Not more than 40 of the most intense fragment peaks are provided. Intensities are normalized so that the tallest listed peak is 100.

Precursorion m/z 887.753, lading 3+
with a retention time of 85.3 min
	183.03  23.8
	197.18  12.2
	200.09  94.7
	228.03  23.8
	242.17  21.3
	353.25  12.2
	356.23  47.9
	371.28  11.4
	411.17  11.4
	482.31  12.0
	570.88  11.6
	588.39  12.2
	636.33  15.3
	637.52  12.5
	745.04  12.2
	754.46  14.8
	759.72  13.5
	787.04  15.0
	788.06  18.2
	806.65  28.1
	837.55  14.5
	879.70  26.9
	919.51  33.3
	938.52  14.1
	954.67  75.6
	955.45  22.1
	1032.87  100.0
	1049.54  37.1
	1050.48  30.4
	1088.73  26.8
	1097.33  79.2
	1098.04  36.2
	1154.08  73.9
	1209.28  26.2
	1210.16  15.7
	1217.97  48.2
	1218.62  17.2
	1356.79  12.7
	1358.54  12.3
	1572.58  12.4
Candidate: NIQIEGVAYTSEC(cam)FPC(cam)RPGTFSK - 0.99
PTMs: carbamidomethylation on C13 and carbamidomethylation on C16; Chemical formula: C116H177N31O37S2; Calculated mass: 2660.2363 Da; Explained intensity: 55%; Protein match: Endosome/lysosome-associated apoptosis and autophagy regulator family member 2 isoform X1 (elapor2b, A0A8M2BBU3); Location: 247-269; Species: Danio rerio; Observed mass: 2660.237 Da
Peak identities:
	183.03  23.8 (none)
	197.18  12.2 (none)
	200.09  94.7 (a2)
	228.03  23.8 (b2)
	242.17  21.3 (none)
	353.25  12.2 (none)
	356.23  47.9 (b3)
	371.28  11.4 (none)
	411.17  11.4 (none)
	482.31  12.0 (y4)
	570.88  11.6 (none)
	588.39  12.2 (none)
	636.33  15.3 (y6)
	637.52  12.5 (none)
	745.04  12.2 (none)
	754.46  14.8 (b7)
	759.72  13.5 (none)
	787.04  15.0 (y13(2+))
	788.06  18.2 (none)
	806.65  28.1 (none)
	837.55  14.5 (y14(2+))
	879.70  26.9 (none)
	919.51  33.3 (none)
	938.52  14.1 (none)
	954.67  75.6 (y16(2+))
	955.45  22.1 (none)
	1032.87  100.0 (y18(2+))
	1049.54  37.1 (y9)
	1050.48  30.4 (y9 isotope)
	1088.73  26.8 (none)
	1097.33  79.2 (y19(2+))
	1098.04  36.2 (none)
	1154.08  73.9 (none)
	1209.28  26.2 (none)
	1210.16  15.7 (none)
	1217.97  48.2 (y21(2+))
	1218.62  17.2 (none)
	1356.79  12.7 (none)
	1358.54  12.3 (none)
	1572.58  12.4 (y13)

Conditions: Organism: Danio rerio. Conditions of this sample: material: extracellular vesicles. Peptides were produced with trypsin as the protease. The instrument was LTQ Orbitrap, and the fragmentation method was HCD. Fragment tolerance: 0.5 m/z.